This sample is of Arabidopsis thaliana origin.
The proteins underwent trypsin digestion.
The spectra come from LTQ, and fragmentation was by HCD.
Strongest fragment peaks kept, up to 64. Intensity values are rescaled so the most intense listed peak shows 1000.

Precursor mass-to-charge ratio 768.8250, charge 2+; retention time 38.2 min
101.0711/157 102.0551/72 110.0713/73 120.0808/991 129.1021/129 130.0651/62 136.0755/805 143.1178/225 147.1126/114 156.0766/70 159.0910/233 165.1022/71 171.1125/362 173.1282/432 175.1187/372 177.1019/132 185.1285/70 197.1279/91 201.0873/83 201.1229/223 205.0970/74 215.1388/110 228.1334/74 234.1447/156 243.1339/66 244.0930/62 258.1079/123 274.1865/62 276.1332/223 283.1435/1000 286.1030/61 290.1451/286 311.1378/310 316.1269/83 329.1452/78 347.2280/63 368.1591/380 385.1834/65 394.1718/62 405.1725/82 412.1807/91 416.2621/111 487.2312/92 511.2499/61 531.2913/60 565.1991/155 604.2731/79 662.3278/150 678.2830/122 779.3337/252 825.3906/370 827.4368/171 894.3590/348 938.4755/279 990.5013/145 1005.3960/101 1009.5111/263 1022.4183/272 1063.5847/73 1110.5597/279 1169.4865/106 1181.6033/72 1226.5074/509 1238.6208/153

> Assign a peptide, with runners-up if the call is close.
1) FYGFQDTLC[Carbamidomethyl]DDR, 99%

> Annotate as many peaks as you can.
283.1435 = a2, 120.0808 = F immonium, 136.0755 = Y immonium, 1226.5074 = y10, 368.1591 = b3, 175.1187 = y1, 894.3590 = y7, 311.1378 = b2, 290.1451 = y2, 1022.4183 = y8, 779.3337 = y6, 276.1332 = internal FQ, 101.0711 = Q immonium, 565.1991 = y4, 177.1019 = internal GF-CO, 678.2830 = y5, 215.1388 = internal TL, 1169.4865 = y9, 1005.3960 = y8-NH3, 197.1279 = internal TL-H2O, 405.1725 = y3, 205.0970 = internal GF, 244.0930 = internal QD

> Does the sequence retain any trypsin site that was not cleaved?
Zero.

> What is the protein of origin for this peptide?
Probable pectinesterase 49 (PME49, Q9LY18), residues 192 to 203 (shared; other genes: 1).

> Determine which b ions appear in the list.
b2 and b3.

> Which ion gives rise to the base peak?
At m/z 283.1435 the ion is a2, which denotes the first 2 residues (FY), charge 1+, minus CO.